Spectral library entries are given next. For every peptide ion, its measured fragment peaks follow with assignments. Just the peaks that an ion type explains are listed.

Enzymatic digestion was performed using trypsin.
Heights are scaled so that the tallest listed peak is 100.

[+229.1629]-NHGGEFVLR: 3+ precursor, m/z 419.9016
110.071	100	H immonium
112.087	9	R-NH3 immonium
120.081	57	F immonium
158.092	14	y1-NH3
175.119	72	y1
230.170	59	intact tag
232.626	13	b2-NH3++
241.139	37	b2++
269.650	19	b3++
271.176	12	y2-NH3
288.202	19	y2
298.161	15	b4++
316.217	14	a1
344.212	56	b1
362.682	14	b5++
387.270	15	y3
453.276	8	a2
481.271	6	b2
534.340	24	y4
720.401	8	y6
777.424	16	y7
Probability: 99%

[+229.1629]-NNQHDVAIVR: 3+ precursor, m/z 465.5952
110.071	100	H immonium
112.087	6	R-NH3 immonium
158.092	9	y1-NH3
175.119	36	y1
185.128	5	int(AI)
187.107	6	int(DV-CO)
215.102	7	int(DV)
230.170	21	intact tag
253.093	8	int(HD)
257.160	15	y2-NH3
274.186	5	y2
284.196	5	int(VAI)
286.139	14	int(DVA)
344.213	17	b1
353.677	3	b4-NH3++
362.189	6	b4++
387.271	6	y3
411.190	12	b5-NH3++
419.703	36	b5++
430.261	10	a2
458.255	31	b2
458.307	22	y4
469.238	6	b6++
557.376	36	y5
558.319	19	a3
569.287	4	b3-NH3
586.313	38	b3
672.402	34	y6
809.463	5	y7
Probability: 99%